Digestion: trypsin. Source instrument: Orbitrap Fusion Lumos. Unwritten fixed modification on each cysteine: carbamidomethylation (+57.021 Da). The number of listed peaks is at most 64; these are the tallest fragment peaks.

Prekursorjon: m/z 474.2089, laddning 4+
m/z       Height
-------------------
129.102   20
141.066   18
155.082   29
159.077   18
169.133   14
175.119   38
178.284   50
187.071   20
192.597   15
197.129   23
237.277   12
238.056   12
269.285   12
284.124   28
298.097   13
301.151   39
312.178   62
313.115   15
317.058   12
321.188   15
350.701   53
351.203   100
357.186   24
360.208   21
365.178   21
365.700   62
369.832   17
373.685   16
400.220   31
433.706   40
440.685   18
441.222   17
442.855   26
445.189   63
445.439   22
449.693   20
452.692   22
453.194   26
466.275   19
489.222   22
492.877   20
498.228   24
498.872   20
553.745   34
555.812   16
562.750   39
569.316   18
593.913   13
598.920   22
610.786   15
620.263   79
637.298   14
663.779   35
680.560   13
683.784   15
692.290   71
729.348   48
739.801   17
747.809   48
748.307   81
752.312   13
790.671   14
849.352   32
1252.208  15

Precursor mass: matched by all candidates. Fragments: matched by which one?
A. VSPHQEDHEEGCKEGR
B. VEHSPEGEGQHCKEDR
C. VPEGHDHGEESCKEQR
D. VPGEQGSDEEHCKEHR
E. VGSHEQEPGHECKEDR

D. Number of matched b and y ions: 2 for A, 2 for B, 4 for C, 16 for D and 2 for E.

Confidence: very strong, 99%
Assignments: internal PG at 155.082; internal GE-CO at 159.077; a2 at 169.133; y1 at 175.119; internal GE at 187.071; b2 at 197.129; internal PGE at 284.124; internal HC at 298.097; y2 at 312.178; y5 2+ at 365.178; y6 2+ at 433.706; y3 at 441.222; y10 3+ at 442.855; y7-H2O 2+ at 489.222; y7 2+ at 498.228; y8-H2O 2+ at 553.745; y8 2+ at 562.750; y4 at 569.316; y15 3+ at 598.920; y9 2+ at 620.263; b7-H2O at 637.298; y10 2+ at 663.779; y11 2+ at 692.290; y5 at 729.348; y12-NH3 2+ at 747.809; y12-NH3 2+ 13C at 748.307; y14 2+ at 849.352